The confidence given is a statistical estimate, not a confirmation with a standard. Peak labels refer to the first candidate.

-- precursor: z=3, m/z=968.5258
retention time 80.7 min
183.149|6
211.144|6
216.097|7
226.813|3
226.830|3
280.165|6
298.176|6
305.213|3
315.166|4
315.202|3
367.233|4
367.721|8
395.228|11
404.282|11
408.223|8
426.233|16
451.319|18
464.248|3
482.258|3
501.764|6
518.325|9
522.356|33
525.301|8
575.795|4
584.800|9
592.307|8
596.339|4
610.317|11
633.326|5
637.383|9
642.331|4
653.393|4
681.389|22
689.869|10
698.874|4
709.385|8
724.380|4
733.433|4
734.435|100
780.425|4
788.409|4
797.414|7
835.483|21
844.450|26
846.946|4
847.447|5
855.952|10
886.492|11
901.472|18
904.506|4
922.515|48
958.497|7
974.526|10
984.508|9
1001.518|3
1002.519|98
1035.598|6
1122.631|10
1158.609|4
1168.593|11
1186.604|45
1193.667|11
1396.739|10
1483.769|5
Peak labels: 451.319 = y1 +K[TMTpro] | 522.356 = y2 +A | 637.383 = y3 +D | 734.435 = y4 +P | 367.721 = y4^2 | 835.483 = y5 +T | 922.515 = y6 +S | 1035.598 = y7 +I | 1122.631 = y8 +S | 1193.667 = y9 +A | 404.282 = b1 +[TMTpro]-V | 518.325 = b2 +N | 681.389 = b3 +Y | 844.450 = b4 +Y | 901.472 = b5 +G | 1002.519 = b6 +T | 1186.604 = b8 +PS | 1396.739 = b10 +PL | 1483.769 = b11 +S | 904.506 = y6-18 | 984.508 = b6-18 | 1168.593 = b8-18 | 653.393 = a3 | 974.526 = a6 | 1158.609 = a8 | 183.149 = internal PL-28 | 211.144 = internal PL | 216.097 = internal SQ | 280.165 = internal SPL-18 | 298.176 = internal SPL | 315.166 = internal SQV | 395.228 = internal PSPL | 426.233 = internal PLSQ | 482.258 = internal PSPLS | 525.301 = internal PLSQV | 596.339 = internal PLSQVA | 610.317 = internal PSPLSQ | 305.213 = intact tag
ID: [TMTpro]-VNYYGTPSPLSQVASISTPDAK[TMTpro]
Reliability: 99%
Modified residues: a TMTpro tag on the N-terminus and a TMTpro tag on K22
Elemental formula: C118[13C]14H209N27[15N]4O41
Calculated monoisotopic mass: 2902.5573 Da
Precursor mass error: -0.6 ppm
Share of listed intensity explained: 82%
Bonds covered: 18 of 21
Protein: Ribosome-recycling factor (frr, P61302)
Organism: Bdellovibrio bacteriovorus
Precursor neutral mass: 2902.556 Da
Residues whose order the peaks leave open: P7-S8, P9-L10, Q12-V13

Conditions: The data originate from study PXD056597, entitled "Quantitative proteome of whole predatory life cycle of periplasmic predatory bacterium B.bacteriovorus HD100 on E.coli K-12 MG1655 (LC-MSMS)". The sample originates from Bdellovibrio bacteriovorus HD100. Experimental condition: strain: HD100 and K-12 MG1655; material: cell pellet; genotype: wild type; medium: Ca/HEPES buffer. Digestion enzyme: trypsin. Data acquired on Orbitrap Fusion Lumos.